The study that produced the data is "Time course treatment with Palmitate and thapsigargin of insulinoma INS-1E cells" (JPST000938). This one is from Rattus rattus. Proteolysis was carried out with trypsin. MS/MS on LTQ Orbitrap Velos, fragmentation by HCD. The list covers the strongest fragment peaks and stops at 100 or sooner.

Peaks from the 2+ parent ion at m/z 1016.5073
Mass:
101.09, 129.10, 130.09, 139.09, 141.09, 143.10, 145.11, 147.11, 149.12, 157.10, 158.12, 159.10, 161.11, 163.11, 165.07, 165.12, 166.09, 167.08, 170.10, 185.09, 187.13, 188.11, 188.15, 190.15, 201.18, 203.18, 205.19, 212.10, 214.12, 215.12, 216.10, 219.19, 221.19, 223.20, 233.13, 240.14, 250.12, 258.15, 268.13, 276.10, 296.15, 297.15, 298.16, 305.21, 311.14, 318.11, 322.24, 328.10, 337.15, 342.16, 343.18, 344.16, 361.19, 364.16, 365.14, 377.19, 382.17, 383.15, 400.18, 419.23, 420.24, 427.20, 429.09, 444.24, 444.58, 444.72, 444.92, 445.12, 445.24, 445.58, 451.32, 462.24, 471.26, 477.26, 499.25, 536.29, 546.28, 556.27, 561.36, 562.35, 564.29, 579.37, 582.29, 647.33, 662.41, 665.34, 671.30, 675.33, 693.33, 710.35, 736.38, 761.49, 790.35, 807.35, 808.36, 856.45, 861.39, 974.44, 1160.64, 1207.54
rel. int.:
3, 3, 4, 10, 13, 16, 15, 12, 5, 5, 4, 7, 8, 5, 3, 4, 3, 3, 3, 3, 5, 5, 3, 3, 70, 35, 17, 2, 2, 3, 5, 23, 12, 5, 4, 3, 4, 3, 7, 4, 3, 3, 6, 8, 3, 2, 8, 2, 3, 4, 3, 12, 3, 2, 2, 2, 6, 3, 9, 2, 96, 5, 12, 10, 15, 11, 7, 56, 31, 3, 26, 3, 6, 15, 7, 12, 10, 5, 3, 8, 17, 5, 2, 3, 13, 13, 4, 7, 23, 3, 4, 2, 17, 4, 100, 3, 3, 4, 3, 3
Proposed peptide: (itraq8)-DGSEDPSTNVM(ox)QK(itraq8), 99%
Chemical formula: C69[13C]14H138N22[15N]2O32S | Theoretical neutral mass: 2031.0040 Da | Error: -1.9 ppm | Source protein: Nonsense-mediated mRNA decay factor SMG9 (Smg9, Q5PQS6) | Position in protein: 51-63 | Observed mass: 2031.000 Da | Order not shown by the fragments: P6-N9, V10-M11
Peaks accounted for:
- y1, 451.32
- y2, 579.37
- b1, 420.24
- b2, 477.26
- b3, 564.29
- b4, 693.33
- b5, 808.36
- b9, 1207.54
- y2-H2O, 561.36
- y2-NH3, 562.35
- y3-CH4SO, 662.41
- y4-CH4SO, 761.49
- y8-CH4SO, 1160.64
- b3-H2O, 546.28
- b4-H2O, 675.33
- b5-H2O, 790.35
- b7-H2O, 974.44
- a3, 536.29
- a4, 665.34
- internal-PSTN, 400.18
- internal-PSTNV, 499.25
- whole tag, 305.21